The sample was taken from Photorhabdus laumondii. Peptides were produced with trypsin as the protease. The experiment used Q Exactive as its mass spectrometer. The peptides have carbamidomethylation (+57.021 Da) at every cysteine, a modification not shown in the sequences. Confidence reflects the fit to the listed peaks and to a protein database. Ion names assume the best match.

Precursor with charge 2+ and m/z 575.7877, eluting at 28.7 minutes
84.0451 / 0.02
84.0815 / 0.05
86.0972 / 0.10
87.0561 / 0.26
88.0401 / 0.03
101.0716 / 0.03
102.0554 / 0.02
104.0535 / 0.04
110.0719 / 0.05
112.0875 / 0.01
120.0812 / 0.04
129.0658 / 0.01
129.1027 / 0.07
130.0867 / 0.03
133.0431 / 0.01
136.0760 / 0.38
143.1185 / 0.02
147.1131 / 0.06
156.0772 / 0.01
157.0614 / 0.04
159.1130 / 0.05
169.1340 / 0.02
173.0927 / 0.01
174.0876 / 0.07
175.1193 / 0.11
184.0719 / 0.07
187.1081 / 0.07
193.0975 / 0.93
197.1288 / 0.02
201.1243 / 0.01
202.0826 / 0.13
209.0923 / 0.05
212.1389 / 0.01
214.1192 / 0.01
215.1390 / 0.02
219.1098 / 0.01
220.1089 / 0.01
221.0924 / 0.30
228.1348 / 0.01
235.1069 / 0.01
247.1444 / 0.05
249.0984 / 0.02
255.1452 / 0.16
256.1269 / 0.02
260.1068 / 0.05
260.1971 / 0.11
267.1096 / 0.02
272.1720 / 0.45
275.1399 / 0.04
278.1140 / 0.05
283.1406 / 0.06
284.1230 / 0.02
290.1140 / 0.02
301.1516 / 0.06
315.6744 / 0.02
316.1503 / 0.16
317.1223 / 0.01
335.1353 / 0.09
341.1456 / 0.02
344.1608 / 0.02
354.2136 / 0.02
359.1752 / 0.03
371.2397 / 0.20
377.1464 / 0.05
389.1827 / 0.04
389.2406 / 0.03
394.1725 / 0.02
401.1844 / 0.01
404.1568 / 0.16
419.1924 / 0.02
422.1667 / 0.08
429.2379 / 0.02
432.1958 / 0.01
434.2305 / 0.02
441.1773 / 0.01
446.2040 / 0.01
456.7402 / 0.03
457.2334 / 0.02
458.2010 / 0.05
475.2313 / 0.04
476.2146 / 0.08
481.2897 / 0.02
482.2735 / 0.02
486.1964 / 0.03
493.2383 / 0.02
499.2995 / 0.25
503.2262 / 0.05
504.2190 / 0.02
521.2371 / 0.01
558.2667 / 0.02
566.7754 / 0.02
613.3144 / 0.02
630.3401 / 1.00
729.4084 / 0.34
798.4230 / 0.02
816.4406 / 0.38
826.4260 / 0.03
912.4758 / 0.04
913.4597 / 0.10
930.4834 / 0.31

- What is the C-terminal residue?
  Arginine (R)

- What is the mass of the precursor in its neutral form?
  1149.561 Da, which is the difference m/z − 1.00728 multiplied by 2.

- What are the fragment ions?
  immonium Q-NH3 (84.05) | immonium N (87.06) | immonium Q (101.07) | immonium M (104.05) | immonium R-NH3 (112.09) | immonium Y (136.08) | internal SV-CO (159.11) | internal VP-CO (169.13) | internal NS-CO (174.09) | y(1) (175.12) | internal NS-H2O (184.07) | internal SV (187.11) | a(2) (193.10) | internal VP (197.13) | internal NS (202.08) | b(2) (221.09) | internal QV (228.13) | y(2)-NH3 (255.15) | internal MQ (260.11) | y(2) (272.17) | internal YN (278.11) | internal NSV-H2O (283.14) | internal NSV (301.15) | y(5)^2 (315.67) | b(3)-H2O (317.12) | b(3) (335.14) | y(3)-NH3 (354.21) | internal VMQ (359.18) | y(3) (371.24) | a(4) (394.17) | b(4)-H2O (404.16) | b(4) (422.17) | internal NSVM (432.20) | internal SVMQ (446.20) | y(8)-H2O^2 (456.74) | y(8)-NH3^2 (457.23) | y(4)-H2O (481.29) | y(4)-NH3 (482.27) | a(5) (493.24) | y(4) (499.30) | b(5)-H2O (503.23) | b(5) (521.24) | y(5)-NH3 (613.31) | y(5) (630.34) | y(6) (729.41) | y(7)-H2O (798.42) | y(7) (816.44) | y(8)-H2O (912.48) | y(8)-NH3 (913.46) | y(8) (930.48)

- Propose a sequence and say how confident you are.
  GYNSVMQVPR (99%)

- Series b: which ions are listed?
  b2, b3, b4 and b5.

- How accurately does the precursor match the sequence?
  That is an error of +0.7 ppm, since the calculated m/z is 575.7873.

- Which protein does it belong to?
  Large ribosomal subunit protein uL5 (rplE, Q7MYG3), residues 21 to 30.